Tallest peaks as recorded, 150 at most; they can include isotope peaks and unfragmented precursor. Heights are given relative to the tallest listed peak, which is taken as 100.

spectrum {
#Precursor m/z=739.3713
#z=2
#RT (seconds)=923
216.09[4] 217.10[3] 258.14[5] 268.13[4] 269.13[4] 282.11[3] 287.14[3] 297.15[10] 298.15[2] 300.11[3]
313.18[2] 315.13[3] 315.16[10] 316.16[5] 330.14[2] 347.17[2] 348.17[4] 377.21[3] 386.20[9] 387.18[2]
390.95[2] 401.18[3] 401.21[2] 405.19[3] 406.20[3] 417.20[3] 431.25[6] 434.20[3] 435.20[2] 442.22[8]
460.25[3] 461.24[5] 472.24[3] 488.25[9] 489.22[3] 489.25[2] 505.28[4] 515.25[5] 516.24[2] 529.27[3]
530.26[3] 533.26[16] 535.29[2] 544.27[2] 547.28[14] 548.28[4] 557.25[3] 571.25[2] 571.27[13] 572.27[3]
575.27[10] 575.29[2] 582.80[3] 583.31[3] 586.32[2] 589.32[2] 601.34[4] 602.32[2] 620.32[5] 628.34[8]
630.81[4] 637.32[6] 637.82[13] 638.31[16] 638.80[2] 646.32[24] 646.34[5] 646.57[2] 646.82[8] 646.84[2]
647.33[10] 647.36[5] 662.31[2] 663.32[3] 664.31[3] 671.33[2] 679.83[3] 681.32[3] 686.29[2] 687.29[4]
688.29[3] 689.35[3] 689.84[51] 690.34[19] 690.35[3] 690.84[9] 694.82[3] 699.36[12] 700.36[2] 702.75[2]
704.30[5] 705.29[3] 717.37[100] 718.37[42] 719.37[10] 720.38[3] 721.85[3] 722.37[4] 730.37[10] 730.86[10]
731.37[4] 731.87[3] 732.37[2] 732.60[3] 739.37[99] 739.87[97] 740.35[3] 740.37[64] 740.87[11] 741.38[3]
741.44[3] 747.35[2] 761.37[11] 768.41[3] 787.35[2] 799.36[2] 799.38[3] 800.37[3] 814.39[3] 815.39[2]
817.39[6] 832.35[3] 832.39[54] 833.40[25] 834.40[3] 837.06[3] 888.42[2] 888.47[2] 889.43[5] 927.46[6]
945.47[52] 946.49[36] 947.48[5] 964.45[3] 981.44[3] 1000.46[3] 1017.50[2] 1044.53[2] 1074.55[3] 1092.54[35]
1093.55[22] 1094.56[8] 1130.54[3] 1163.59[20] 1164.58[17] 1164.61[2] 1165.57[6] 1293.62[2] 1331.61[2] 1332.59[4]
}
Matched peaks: 620.32 is y5 | 717.37 is y6 | 832.39 is y7 | 945.47 is y8 | 1092.54 is y9 | 1163.59 is y10 | 646.32 is y11^2 | 689.84 is y12^2 | 386.20 is b4 | 533.26 is b5 | 646.34 is b6 | 761.37 is b7 | 258.14 is y2-18 | 699.36 is y6-18 | 814.39 is y7-18 | 637.32 is y11-18^2 | 681.32 is y12-17^2 | 297.15 is b3-18 | 515.25 is b5-18 | 516.24 is b5-17 | 628.34 is b6-18 | 730.37 is p-18^2 | 730.86 is p-17^2 | 739.37 is p^2 | 216.09 is int. SQ | 282.11 is int. DPS-18 | 300.11 is int. DPS | 313.18 is int. PSK | 347.17 is int. QAF | 434.20 is int. SQAF | 442.22 is int. PSKE | 571.27 is int. PSKEE | 572.27 is int. PSKEE 13C | 646.82 is y11^2 13C | 647.33 is y11^2 13C2 | 690.34 is y12^2 13C | 690.84 is y12^2 13C2 | 700.36 is y6-18 13C | 718.37 is y6 13C | 719.37 is y6 13C2 | 739.87 is p^2 13C | 740.37 is p^2 13C2 | 740.87 is p^2 13C3 | 815.39 is y7-18 13C | 833.40 is y7 13C | 834.40 is y7 13C2 | 946.49 is y8 13C | 947.48 is y8 13C2 | 1093.55 is y9 13C | 1094.56 is y9 13C2 | 1164.58 is y10 13C
Peptide candidates:
* VSQAFLDPSKEEK - 99%
Mods: none
Explained intensity: 73%
Bond coverage: 8 of 12
Neutral mass: 1476.728 Da

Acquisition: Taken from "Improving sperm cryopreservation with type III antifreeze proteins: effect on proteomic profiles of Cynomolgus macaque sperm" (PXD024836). Conditions of this sample: organism: Macaca fascicularis; material: sperm. Digestion: trypsin. Data were collected on timsTOF Pro.